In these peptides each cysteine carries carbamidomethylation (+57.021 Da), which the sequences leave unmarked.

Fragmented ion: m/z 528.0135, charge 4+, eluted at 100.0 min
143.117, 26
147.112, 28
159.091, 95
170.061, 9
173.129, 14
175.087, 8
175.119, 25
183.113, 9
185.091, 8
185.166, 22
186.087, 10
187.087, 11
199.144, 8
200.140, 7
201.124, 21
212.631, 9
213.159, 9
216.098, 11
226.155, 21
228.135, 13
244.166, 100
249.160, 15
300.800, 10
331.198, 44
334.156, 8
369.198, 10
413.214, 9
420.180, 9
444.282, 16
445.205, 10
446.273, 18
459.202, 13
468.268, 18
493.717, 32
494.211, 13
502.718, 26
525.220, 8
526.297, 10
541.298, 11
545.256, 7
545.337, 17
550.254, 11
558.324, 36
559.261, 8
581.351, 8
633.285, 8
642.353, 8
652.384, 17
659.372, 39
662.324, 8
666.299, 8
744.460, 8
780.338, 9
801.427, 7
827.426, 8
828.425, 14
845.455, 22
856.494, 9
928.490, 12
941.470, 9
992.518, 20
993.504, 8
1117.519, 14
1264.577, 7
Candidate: FN(-17.03)GGGHINHSIFWTNLSPK, 0.50 or FNGGGHIN(-17.03)HSIFWTNLSPK, 0.15
Same sequence; the site is what is uncertain.
Fragment ions for the leading candidate: 147.11 y1; 159.09 Imm-W; 173.13 int. SI-CO; 183.11 int. SI-H2O; 185.09 int. SP; 200.14 int. IN-CO; 201.12 int. SI; 216.10 int. TN; 226.16 y2-H2O; 228.14 int. IN; 244.17 y2; 331.20 y3; 334.16 int. FW; 444.28 y4; 459.20 b9(2+); 493.72 b10-H2O(2+); 494.21 b10-NH3(2+); 502.72 b10(2+); 541.30 y5-NH3; 550.25 b11-H2O(2+); 558.32 y5; 559.26 b11(2+); 659.37 y6; 666.30 b7; 780.34 b8; 828.43 y7-NH3; 845.46 y7; 992.52 y8; 1117.52 b11; 1264.58 b12

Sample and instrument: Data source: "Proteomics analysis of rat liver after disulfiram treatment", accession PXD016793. The sample was taken from Rattus norvegicus. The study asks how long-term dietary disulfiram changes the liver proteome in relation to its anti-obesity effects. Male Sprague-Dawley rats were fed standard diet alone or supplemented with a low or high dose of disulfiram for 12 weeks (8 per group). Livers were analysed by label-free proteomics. Recorded for this sample: strain: Sprague-Dawley; material: liver; treatment: none (standard diet alone); dose: 0 mg/kg body weight; medium: standard diet; time: 12 weeks. enzyme=trypsin. Instrument used: Q Exactive. Fragmentation used: HCD.